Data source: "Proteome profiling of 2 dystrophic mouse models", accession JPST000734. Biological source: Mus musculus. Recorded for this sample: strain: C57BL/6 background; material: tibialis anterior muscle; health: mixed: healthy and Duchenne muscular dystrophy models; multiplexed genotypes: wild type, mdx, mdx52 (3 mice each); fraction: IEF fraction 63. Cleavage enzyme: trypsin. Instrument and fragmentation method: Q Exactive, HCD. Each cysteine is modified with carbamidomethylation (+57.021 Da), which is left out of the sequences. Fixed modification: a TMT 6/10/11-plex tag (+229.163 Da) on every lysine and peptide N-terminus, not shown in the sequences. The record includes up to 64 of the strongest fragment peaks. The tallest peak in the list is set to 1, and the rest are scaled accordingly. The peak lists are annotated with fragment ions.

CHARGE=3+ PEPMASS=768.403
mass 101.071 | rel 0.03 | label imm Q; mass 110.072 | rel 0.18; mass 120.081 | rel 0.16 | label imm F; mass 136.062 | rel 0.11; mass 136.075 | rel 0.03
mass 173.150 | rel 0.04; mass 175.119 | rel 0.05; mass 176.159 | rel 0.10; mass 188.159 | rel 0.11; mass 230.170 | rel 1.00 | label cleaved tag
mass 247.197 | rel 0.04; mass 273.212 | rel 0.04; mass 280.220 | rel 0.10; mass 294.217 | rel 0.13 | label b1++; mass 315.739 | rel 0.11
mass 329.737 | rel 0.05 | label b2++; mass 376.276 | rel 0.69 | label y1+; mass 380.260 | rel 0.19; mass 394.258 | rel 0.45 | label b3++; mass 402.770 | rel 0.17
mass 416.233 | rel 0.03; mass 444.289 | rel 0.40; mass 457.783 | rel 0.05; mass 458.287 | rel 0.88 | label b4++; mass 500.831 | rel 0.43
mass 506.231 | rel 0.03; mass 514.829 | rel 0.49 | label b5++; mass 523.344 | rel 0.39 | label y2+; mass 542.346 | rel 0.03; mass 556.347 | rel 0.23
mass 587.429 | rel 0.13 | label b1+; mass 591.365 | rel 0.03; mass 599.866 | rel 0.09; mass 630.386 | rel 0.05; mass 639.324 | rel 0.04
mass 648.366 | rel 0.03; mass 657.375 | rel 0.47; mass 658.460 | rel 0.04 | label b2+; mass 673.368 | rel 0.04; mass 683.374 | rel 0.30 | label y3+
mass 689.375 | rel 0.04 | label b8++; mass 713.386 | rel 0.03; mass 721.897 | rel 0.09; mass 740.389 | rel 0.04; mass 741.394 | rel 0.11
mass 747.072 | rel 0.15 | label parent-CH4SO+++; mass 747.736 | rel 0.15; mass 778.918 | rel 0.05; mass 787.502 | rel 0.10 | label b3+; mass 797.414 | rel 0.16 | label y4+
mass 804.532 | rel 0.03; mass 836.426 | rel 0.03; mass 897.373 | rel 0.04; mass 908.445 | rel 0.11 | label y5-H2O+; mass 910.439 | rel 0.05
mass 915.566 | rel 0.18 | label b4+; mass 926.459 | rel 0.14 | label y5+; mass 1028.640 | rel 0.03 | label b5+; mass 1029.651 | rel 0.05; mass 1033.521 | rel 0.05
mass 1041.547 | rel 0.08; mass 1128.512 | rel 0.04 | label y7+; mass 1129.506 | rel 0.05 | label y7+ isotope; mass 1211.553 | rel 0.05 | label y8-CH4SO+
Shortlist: {"KAEQLM[+15.9949]SDENCFK": "99%"}
Share of listed intensity explained: 59% | Backbone bonds with an ion: 11 of 12 | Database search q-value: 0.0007 | Source protein: Paired amphipathic helix protein Sin3a (Sin3a, Q60520) | Residues: 1054-1066 | Organism: Mus musculus | Order not fixed by the main ion series: S7-D8